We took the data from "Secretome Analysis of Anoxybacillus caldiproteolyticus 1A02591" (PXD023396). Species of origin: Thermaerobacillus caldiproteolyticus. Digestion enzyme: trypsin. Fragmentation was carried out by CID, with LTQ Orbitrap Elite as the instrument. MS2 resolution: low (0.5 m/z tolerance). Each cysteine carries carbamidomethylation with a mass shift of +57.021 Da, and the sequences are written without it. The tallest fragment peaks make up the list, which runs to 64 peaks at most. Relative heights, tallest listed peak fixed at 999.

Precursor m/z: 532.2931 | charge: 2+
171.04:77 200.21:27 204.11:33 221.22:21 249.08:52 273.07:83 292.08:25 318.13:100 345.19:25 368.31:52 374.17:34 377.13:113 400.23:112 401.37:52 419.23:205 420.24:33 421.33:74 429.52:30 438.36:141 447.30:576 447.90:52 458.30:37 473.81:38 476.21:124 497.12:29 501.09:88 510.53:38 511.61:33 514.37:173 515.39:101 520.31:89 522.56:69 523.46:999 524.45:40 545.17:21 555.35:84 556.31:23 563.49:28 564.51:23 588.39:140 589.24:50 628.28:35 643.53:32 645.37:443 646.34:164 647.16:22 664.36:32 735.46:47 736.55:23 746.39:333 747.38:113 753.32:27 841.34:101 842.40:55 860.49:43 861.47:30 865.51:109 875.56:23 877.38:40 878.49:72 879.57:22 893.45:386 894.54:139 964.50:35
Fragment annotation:
y2: 204.11
y4: 400.23
y6: 588.39
y7: 645.37
y8: 746.39
y9: 893.45
y9^2: 447.30
y10: 964.50
b2: 171.04
b3: 318.13
b4: 419.23
b5: 476.21
b7: 664.36
b9: 860.49
y7-NH3: 628.28
y9-H2O^2: 438.36
b5-H2O: 458.30
b6-H2O: 545.17
parent-H2O^2: 523.46
b4 isotope: 420.24
y6 isotope: 589.24
y8 isotope: 747.38
b9 isotope: 861.47
y9 isotope: 894.54
Proposed peptides:
  VAFTGSTPVGK, 0.99
Molecular formula: C48H78N12O15 | Calculated mass: 1062.5710 Da | Explained intensity: 65% | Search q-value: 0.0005 | Protein: Betaine-aldehyde dehydrogenase (HNR31_001947, A0A7V9Z738) | Protein positions: 238-248 | Taxon: Thermaerobacillus caldiproteolyticus | Neutral mass: 1062.572 Da